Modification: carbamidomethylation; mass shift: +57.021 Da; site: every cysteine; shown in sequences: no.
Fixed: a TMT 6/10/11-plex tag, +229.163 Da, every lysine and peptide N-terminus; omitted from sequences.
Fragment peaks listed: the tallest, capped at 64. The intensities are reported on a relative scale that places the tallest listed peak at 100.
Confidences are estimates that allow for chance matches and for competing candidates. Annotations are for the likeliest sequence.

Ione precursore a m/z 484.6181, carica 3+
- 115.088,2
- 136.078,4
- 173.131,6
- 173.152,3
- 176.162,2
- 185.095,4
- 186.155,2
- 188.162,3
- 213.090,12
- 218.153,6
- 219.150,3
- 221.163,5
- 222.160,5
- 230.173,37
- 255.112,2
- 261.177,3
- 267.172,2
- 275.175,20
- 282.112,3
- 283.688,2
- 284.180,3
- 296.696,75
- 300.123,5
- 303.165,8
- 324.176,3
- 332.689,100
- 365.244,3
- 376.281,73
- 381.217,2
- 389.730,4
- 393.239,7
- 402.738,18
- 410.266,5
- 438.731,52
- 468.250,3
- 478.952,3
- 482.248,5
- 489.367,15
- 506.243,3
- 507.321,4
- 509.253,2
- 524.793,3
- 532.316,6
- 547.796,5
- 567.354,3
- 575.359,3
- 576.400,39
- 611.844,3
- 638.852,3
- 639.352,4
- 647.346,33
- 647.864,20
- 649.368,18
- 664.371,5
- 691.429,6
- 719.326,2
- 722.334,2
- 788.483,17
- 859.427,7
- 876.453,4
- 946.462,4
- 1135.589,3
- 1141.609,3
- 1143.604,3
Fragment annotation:
  376.281 y1
  489.367 y2
  576.400 y3
  691.429 y4
  788.483 y5
  393.239 b1
  275.175 b2(2+)
  664.371 b3
  332.689 b3(2+)
  381.217 b4(2+)
  876.453 b5
  438.731 b5(2+)
  482.248 b6(2+)
  532.316 b2-NH3
  647.346 b3-NH3
  324.176 b3-NH3(2+)
  859.427 b5-NH3
  946.462 b6-NH3
  365.244 a1
  185.095 int(DP-CO)
  213.090 int(DP)
  282.112 int(PDS-H2O)
  300.123 int(PDS)
  136.078 imm. Y
  230.173 whole tag
Potential peptides:
  YRDPDSIK, 0.99
Modified residues: only the fixed ones
Calculated mass: 1450.8186 Da
Precursor mass error: +9.6 ppm
Matched intensity: 65%
Cleavages seen: 7 of 7
Protein match: Extracellular solute-binding protein family 5 (Dhaf_3016, B8FZX8)
Position in protein: 234-241
Organism: Desulfitobacterium hafniense
Precursor neutral mass: 1450.832 Da
Residues whose order the peaks leave open: none

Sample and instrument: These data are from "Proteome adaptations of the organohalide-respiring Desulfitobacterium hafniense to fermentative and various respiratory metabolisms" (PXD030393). The sample was prepared from Desulfitobacterium hafniense DCB-2. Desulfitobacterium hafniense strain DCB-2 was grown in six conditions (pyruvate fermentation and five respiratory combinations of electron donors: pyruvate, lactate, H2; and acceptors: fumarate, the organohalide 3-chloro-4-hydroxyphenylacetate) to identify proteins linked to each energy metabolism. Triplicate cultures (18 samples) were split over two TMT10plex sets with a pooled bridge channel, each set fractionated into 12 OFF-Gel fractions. Proteins were digested with trypsin. Recorded with HCD fragmentation (instrument: Orbitrap Fusion Lumos).